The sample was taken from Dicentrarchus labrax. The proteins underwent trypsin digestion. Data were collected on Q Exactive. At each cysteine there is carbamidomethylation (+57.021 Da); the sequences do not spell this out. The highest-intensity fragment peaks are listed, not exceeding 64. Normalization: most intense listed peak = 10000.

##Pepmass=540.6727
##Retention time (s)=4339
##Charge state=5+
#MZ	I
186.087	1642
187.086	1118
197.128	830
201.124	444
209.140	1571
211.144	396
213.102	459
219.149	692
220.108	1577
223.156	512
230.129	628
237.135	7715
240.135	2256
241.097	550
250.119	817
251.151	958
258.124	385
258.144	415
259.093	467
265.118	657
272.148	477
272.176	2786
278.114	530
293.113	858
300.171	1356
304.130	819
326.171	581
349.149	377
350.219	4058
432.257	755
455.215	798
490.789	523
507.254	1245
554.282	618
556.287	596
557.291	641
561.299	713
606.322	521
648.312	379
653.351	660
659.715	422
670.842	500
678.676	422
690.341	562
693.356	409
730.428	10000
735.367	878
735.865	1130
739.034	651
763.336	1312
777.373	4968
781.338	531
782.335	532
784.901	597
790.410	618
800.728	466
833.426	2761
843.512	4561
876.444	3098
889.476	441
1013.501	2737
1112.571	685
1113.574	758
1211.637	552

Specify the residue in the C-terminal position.
The residue is arginine (R).

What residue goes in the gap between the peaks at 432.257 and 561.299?
The two peaks differ by 129.042; this matches glutamate (E), residue mass 129.043.

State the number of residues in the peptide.
Peptide length = 22 residues.

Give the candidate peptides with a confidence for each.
{"IWANYEEKPVEEVVHVSEEKER": "99%"}

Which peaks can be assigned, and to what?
{"y4-H2O++": 272.15, "a2+": 272.18, "b2+": 300.17, "PVE internal": 326.17, "ANY internal": 349.15, "y3+": 432.26, "PVEE internal": 455.22, "y8++": 507.25, "PVEEV internal": 554.28, "y4+": 561.30, "y10++": 606.32, "b5+": 648.31, "PVEEVV internal": 653.35, "y11++": 670.84, "y5+": 690.34, "y12++": 735.37, "y12++ isotope": 735.87, "y18+++": 739.03, "y6+": 777.37, "y13++": 784.90, "y20+++": 800.73, "y14++": 833.43, "y7+": 876.44, "y8+": 1013.50, "y9+": 1112.57, "y9+ isotope": 1113.57, "y10+": 1211.64}

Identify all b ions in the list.
b2 and b5.

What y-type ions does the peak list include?
y3, y4, y5, y6, y7, y8, y9, y10, y11, y12, y13, y14, y18 and y20.

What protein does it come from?
Staphylococcal nuclease domain-containing protein (snd1, A0A8C4P0P1), residues 780 to 801.